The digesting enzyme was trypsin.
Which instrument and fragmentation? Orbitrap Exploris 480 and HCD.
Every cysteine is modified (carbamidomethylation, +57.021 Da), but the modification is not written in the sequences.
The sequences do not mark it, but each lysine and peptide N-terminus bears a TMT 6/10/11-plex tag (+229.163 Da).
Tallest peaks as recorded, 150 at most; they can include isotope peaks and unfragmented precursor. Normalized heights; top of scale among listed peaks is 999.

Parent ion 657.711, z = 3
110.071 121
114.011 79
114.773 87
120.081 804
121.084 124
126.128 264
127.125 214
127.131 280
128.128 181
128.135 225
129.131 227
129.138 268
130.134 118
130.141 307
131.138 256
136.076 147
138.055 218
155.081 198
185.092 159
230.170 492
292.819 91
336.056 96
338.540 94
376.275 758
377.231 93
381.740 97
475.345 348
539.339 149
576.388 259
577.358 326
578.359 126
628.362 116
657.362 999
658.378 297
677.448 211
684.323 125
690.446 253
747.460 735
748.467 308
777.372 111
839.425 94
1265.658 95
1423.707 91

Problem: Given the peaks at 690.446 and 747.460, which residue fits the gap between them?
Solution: The gap amounts to 57.014; the matching residue is glycine (G) at residue mass 57.021.

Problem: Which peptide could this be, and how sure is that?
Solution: FLSLGPFSDTTTVK
Est. probability: 99%
Alternative assignments: none found

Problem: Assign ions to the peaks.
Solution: [(376.275, "y1+"), (475.345, "y2+"), (576.388, "y3+"), (677.448, "y4+"), (377.231, "b1+"), (577.358, "b3+"), (690.446, "b4+"), (747.460, "b5+"), (155.081, "internal-GP"), (120.081, "imm(F)"), (230.170, "whole tag"), (126.128, "reporter"), (127.125, "reporter"), (127.131, "reporter"), (128.128, "reporter"), (128.135, "reporter"), (129.131, "reporter"), (129.138, "reporter"), (130.134, "reporter"), (130.141, "reporter"), (131.138, "reporter"), (121.084, "imm(F) M+1"), (578.359, "b3+ M+1"), (748.467, "b5+ M+1")]

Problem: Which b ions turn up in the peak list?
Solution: b1, b3, b4 and b5.

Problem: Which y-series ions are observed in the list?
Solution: y1, y2, y3 and y4.

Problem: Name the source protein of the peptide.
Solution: Cadherin-7 (CDH7, Q9ULB5), residues 352 to 365.

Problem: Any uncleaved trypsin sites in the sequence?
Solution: Count: 0.